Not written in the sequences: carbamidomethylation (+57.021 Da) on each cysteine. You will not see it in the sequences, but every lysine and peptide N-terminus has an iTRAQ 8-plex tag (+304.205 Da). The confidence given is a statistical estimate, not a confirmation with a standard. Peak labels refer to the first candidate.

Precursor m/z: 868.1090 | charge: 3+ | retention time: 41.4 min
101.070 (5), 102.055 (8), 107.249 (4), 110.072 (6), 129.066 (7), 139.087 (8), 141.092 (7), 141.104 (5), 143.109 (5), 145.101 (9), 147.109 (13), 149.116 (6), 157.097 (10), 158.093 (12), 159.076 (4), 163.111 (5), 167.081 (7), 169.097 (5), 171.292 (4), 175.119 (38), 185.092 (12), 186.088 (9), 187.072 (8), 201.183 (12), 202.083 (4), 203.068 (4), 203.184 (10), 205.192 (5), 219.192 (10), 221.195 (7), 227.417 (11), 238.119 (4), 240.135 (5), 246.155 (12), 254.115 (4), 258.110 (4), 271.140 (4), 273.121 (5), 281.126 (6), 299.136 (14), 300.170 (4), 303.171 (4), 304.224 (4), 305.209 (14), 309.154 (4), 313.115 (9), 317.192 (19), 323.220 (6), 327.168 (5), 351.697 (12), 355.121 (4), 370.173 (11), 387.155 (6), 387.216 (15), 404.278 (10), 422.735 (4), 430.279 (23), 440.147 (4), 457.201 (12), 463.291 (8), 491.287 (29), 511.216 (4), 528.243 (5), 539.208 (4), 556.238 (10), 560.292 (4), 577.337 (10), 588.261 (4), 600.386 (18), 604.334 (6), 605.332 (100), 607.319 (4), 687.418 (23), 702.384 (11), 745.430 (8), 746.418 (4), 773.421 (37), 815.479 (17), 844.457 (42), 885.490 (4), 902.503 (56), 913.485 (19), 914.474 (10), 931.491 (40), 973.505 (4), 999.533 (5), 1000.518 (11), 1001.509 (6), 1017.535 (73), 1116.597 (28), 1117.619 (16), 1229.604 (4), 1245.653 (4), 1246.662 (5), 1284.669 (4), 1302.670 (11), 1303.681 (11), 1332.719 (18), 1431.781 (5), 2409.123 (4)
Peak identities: y1 +R at 175.12 | y2 +A at 246.16 | y3 +A at 317.19 | y4 +I at 430.28 | y6 +GI at 600.39 | y7 +S at 687.42 | y8 +Q at 815.48 | y9 +S at 902.50 | y10 +N[Deamidated] at 1017.54 | y11 +V at 1116.60 | y12 +E at 1245.65 | y13 +G at 1302.67 | b1 +W at 491.29 | b2 +N at 605.33 | b3 +P at 702.38 | b4 +A at 773.42 | b5 +A at 844.46 | b6 +S at 931.49 | b9 +PSN at 1229.60 | y1-NH3 at 158.09 | y3-NH3 at 300.17 | y9-NH3 at 885.49 | y10-H2O at 999.53 | y10-NH3 at 1000.52 | y13-H2O at 1284.67 | b6-H2O at 913.49 | b6-NH3 at 914.47 | a1 at 463.29 | a2 at 577.34 | a4 at 745.43 | internal-AG at 129.07 | internal-SP-CO at 157.10 | internal-AS at 159.08 | internal-SP-H2O at 167.08 | internal-PA at 169.10 | internal-SP at 185.09 | internal-NA at 186.09 | internal-GE at 187.07 | internal-SN at 202.08 | internal-PAA at 240.14 | internal-SNA at 273.12 | internal-PSN-H2O at 281.13 | internal-PSN at 299.14 | internal-PAAS at 327.17 | internal-PSNA at 370.17 | internal-PSNAGE at 556.24 | immonium Q at 101.07 | immonium E at 102.06 | tag ion at 305.21 | y12 iso1 at 1246.66 | y13 iso1 at 1303.68
Proposed peptide: WNPAASPSNAGEVN[Deamidated]SQSGIIAAR
ID confidence: very high, 99%
Modified residues: deamidation on N14 | Elemental formula: C104[13C]7H176N33[15N]O38 | Monoisotopic mass: 2601.3090 Da | Organism: Capra hircus | Neutral mass: 2601.305 Da | Order not shown by the fragments: P7-N9, G18-I19

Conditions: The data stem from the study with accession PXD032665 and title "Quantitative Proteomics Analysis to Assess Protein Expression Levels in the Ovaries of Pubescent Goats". In terms of species, the sample is from Capra hircus. Conditions of this sample: strain: Anhui white goat; material: ovary; itraq mix: prepubertal and pubertal ovaries. Enzyme used for proteolysis: trypsin. For these measurements the instrument was Q Exactive HF.